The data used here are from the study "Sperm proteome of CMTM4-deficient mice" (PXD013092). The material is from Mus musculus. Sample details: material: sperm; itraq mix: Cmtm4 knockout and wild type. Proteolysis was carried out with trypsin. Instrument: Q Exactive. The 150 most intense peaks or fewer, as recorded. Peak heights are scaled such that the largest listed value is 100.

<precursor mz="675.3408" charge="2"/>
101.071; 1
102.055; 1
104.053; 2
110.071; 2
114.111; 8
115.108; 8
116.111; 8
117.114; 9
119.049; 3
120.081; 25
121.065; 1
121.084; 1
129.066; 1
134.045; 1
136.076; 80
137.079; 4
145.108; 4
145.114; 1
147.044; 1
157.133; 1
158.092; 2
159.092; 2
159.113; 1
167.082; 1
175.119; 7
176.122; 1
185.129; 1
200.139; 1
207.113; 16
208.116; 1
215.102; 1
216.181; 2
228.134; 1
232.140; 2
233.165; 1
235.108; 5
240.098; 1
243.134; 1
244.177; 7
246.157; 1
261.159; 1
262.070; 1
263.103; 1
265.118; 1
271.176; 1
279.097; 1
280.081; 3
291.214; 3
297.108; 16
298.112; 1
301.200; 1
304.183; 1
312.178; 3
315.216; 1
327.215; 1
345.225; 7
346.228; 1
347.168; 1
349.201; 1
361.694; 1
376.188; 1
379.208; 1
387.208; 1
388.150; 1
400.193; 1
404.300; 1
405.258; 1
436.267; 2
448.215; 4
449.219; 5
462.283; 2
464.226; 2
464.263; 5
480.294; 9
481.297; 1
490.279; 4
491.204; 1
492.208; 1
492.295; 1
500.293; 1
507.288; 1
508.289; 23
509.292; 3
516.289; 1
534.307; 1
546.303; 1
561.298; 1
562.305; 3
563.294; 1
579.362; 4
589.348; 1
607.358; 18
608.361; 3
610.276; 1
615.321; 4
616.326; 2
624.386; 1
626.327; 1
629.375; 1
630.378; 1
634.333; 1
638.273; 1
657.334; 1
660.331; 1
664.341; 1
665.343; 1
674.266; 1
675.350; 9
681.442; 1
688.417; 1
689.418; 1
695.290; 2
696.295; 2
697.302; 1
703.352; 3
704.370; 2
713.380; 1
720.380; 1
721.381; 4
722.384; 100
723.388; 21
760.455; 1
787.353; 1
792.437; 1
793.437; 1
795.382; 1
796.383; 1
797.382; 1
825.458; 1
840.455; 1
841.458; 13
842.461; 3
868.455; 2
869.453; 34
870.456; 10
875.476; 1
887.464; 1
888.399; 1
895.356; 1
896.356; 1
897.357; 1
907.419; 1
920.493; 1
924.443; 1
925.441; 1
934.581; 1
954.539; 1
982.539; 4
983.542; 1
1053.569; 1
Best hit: (itraq4)-VTYVDFLAYD
Confidence in the match: high
PTMs: an iTRAQ 4-plex tag on the N-terminus; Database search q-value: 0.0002; Observed mass: 1348.667 Da; Specificity: one end was not made by the enzyme; Order not fixed by the main ion series: none
Assigned peaks: 134.045: y1; 297.108: y2; 244.177: b1; 345.225: b2; 508.289: b3; 607.358: b4; 722.384: b5; 869.453: b6; 982.539: b7; 1053.569: b8; 279.097: y2-H2O; 327.215: b2-H2O; 490.279: b3-H2O; 589.348: b4-H2O; 704.370: b5-H2O; 216.181: a1; 480.294: a3; 579.362: a4; 841.458: a6; 954.539: a7; 157.133: int LA-CO; 185.129: int LA; 207.113: int AY-CO; 215.102: int VD; 233.165: int FL-CO; 235.108: int AY; 261.159: int FL; 263.103: int DF; 265.118: int TY; 376.188: int DFL; 120.081: imm F; 136.076: imm Y; 145.108: tag ion; 114.111: tag reporter; 115.108: tag reporter; 116.111: tag reporter; 117.114: tag reporter; 121.084: imm F isotope; 137.079: imm Y isotope; 208.116: int AY-CO isotope; 298.112: y2 isotope; 346.228: b2 isotope; 481.297: a3 isotope; 509.292: b3 isotope; 608.361: b4 isotope; 723.388: b5 isotope; 842.461: a6 isotope; 870.456: b6 isotope; 983.542: b7 isotope